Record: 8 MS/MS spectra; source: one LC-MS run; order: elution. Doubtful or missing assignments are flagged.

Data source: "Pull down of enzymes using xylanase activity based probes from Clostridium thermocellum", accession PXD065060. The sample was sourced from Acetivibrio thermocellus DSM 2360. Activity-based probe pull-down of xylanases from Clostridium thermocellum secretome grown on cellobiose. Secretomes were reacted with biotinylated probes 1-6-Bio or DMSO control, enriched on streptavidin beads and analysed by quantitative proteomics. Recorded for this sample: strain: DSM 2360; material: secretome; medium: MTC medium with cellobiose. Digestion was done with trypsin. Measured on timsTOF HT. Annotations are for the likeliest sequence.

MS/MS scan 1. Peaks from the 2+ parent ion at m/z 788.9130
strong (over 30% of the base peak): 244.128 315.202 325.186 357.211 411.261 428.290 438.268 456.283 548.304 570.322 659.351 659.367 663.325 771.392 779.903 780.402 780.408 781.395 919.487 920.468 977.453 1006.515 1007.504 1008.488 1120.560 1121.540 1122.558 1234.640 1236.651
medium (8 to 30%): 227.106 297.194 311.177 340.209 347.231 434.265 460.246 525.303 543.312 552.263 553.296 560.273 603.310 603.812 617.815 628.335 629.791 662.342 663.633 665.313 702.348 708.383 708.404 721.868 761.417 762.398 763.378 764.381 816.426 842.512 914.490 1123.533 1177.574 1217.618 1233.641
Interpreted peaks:
y3 +SIK 347.231
y4 +S 434.265
y5 +N 548.304
y6 +N(deam) 663.325
y7 +V 762.398
y9 +GT 920.468
y10 +S 1007.504
y11 +N 1121.540
y12 +L 1234.640
y12++ 617.815
b3 +VGS 244.128
b5 +VL 456.283
b6 +N 570.322
b10 914.490
y11-H2O++ 552.263
y12-NH3 1217.618
y14-NH3++ 702.348
b4-H2O 325.186
b5-H2O 438.268
b6-NH3 553.296
precursor-H2O++ 779.903
precursor-NH3++ 780.402
internal GSVL 357.211
precursor-H2O++ isotope 780.408
Peptide matches: {"VGSVLNSGTVN(deam)NSSIK": "strong, 85%", "VGSVLNSGTVNN(deam)SSIK": "very weak, 10%"}
Same sequence; the site is what is uncertain.
Elemental formula: C65H113N19O26; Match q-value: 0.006; Organism: Acetivibrio thermocellus

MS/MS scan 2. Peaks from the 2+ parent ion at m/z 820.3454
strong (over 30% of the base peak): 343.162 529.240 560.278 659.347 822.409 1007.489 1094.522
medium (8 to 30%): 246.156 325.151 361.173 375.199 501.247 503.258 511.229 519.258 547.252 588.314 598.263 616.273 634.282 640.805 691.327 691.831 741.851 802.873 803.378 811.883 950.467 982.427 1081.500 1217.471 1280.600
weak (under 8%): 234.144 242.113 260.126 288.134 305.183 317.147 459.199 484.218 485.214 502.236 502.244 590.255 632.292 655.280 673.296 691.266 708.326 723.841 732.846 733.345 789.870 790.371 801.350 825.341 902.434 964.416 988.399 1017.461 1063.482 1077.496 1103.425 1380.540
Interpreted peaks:
y2 +SK 234.144
y3 +A 305.183
y5 +PW 588.314
y6 +A 659.347
y8 +EN 902.434
y9 +D 1017.461
Peptide matches: {"EN(deam)YSQDENAPWASK": "moderate, 65%", "ENYSQ(deam)DENAPWASK": "very weak, 5%"}
Same sequence; the site is what is uncertain.

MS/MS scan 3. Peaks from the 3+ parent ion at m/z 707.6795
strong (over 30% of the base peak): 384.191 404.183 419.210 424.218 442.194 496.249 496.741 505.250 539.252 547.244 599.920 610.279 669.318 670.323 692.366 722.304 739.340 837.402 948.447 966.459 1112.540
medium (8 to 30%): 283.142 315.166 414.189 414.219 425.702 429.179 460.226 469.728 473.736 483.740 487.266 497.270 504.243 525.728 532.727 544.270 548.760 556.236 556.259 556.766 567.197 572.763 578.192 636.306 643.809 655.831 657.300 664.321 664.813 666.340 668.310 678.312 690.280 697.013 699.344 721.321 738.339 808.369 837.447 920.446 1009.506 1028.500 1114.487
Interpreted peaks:
y3 +NYK 424.218
y4 +N(deam) 539.252
y5 +A 610.279
y6 +Q 738.339
y7++ +V 419.210
y9 +FQ 1112.540
y9++ 556.766
b6 669.318
b8 +PA 837.402
b10 +TA 1009.506
y6-NH3 721.321
y8-NH3 948.447
b9-H2O 920.446
internal NPA 283.142
internal PQSE 442.194
internal PQSEN 556.236
Peptide matches: {"IPQSENPATAFQVQAN(deam)NYK": "strong, 85%"}
Elemental formula: C93H141N25O32; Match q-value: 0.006; Organism: Acetivibrio thermocellus

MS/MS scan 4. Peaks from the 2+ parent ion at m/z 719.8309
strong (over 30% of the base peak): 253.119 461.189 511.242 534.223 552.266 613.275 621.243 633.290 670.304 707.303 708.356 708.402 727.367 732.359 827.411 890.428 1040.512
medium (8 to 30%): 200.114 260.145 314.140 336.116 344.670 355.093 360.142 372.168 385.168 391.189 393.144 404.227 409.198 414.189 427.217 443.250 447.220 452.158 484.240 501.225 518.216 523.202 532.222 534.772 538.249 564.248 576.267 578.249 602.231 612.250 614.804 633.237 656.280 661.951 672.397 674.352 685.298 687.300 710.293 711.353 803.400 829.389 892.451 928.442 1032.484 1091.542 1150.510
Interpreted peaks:
y2 +AY 253.119
y5 +TEE 612.250
b4 385.168
b5 +V 484.240
b6 +E 613.275
b8 +LT 827.411
b7-H2O 708.356
Peptide matches: {"GPETVELTTEEAY": "moderate, 65%"}

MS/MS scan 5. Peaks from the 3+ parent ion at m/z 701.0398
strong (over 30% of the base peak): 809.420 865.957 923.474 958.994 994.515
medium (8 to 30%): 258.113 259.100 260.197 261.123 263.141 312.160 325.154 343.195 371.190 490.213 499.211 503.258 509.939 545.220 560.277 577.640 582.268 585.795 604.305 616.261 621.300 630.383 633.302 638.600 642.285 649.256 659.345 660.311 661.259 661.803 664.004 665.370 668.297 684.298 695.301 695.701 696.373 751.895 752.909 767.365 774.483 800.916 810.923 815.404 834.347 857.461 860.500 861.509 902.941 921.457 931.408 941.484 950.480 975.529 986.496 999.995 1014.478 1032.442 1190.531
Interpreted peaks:
y2 +LK 260.197
y8 860.500
y9 +N(deam) 975.529
y15++ 809.420
y16++ +L 865.957
y17++ +D 923.474
y18++ +A 958.994
y19++ +A 994.515
b4 371.190
b12++ 621.300
b18++ 921.457
y15-NH3++ 800.916
y16-NH3++ 857.461
y18-NH3++ 950.480
a4 343.195
Peptide matches: {"IAADLNEDGKVN(deam)STDLLALK": "moderate, 80%", "IAADLN(deam)EDGKVNSTDLLALK": "very weak, 10%"}
Same sequence; the site is what is uncertain.
Organism: Acetivibrio thermocellus

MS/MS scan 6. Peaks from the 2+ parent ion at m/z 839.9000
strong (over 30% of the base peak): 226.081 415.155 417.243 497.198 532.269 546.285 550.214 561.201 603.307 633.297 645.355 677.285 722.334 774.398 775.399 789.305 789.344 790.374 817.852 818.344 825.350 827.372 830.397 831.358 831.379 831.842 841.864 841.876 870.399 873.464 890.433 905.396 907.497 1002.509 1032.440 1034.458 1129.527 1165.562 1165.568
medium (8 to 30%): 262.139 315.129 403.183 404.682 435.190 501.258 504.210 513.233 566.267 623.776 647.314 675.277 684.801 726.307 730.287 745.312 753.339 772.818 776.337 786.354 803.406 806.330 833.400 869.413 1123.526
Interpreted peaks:
y3 +EIR 417.243
y4 +E 546.285
y5 +V 645.355
y6 +E 774.398
y7 +V 873.464
y8 +E 1002.509
y9 +Y 1165.568
y10++ +Q 647.314
y13++ +N(deam)GN 790.374
b6 677.285
b7 +E 806.330
b8 +V 905.396
b5-NH3 497.198
b7-NH3 789.305
precursor-NH3++ 831.379
internal N(deam)GNQ 415.155
Peptide matches: {"VN(deam)GNQYEVEVEEIR": "strong, 95%"}
Elemental formula: C71H111N19O28; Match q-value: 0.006; Organism: Acetivibrio thermocellus

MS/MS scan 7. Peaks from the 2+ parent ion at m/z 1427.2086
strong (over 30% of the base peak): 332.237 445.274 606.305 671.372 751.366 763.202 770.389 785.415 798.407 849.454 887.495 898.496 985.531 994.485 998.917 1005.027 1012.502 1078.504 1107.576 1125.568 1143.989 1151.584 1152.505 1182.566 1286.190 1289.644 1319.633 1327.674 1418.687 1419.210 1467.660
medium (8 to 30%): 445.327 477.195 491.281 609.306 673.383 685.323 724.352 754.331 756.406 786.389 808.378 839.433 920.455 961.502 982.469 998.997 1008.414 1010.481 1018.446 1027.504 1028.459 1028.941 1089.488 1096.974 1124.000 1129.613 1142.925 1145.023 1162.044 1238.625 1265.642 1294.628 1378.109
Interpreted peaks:
y4 445.274
y6 +PE 671.372
y7 +N 785.415
y8 +L 898.496
y9 +S 985.531
y13 1327.674
y24++ 1238.625
b4 491.281
b5 +D 606.305
b9 1012.502
b10 +L 1125.568
b6-H2O 751.366
b7-H2O 808.378
b9-H2O 994.485
b10-H2O 1107.576
b12-H2O 1265.642
precursor-NH3++ 1418.687
Peptide matches: {"YITIDYGSVLSAENN(deam)GGISLNPENLAK": "moderate, 70%", "YITIDYGSVLSAEN(deam)NGGISLNPENLAK": "very weak, 5%"}
Same sequence; the site is what is uncertain.

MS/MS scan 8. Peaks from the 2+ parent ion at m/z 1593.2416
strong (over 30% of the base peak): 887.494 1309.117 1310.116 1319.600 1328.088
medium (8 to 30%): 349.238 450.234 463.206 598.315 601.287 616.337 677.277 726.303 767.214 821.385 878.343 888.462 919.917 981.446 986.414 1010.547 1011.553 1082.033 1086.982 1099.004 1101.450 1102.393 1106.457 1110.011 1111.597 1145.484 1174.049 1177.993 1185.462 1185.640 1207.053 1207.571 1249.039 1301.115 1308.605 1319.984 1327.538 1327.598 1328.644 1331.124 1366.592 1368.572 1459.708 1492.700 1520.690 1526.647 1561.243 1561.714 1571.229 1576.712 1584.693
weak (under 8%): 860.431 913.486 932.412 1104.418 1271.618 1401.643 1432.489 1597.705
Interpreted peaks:
y8 913.486
y9 +P 1010.547
y10 +T 1111.597
b7 726.303
b9 +LM(ox) 986.414
b10 +D 1101.450
b8-H2O 821.385
y9 isotope 1011.553
Peptide matches: {"NSPSPQDLM(ox)DFYIDDFTATPANLPEIEK selected as M+1": "weak, 60%"}